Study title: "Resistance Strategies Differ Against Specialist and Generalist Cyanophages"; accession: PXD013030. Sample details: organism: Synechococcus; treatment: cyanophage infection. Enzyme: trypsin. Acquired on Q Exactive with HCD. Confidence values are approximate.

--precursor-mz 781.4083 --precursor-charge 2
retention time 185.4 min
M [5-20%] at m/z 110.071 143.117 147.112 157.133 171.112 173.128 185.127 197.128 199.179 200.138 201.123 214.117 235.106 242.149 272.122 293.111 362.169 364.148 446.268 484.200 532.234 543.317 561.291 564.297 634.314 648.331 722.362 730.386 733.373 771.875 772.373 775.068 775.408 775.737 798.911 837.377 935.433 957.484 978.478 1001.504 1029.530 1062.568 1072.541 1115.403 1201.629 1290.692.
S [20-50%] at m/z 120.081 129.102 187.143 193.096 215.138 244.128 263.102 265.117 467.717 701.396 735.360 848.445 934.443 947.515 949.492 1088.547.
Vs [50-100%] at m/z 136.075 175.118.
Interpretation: [Carbamidomethyl]-DVETITLVSVTGDR
Conf.: 30%
Next best: D[Carbamidomethyl]VETITLVSVTGDR (confidence 5%); other (confidence 65%)
The site of the modification is ambiguous.
Neutral mass: 1560.802 Da
Annotation under the best match:
175.118,y1
947.515,y9
244.128,a2
272.122,b2
1290.692,y12
634.314,y6
733.373,y7
484.200,b4-H2O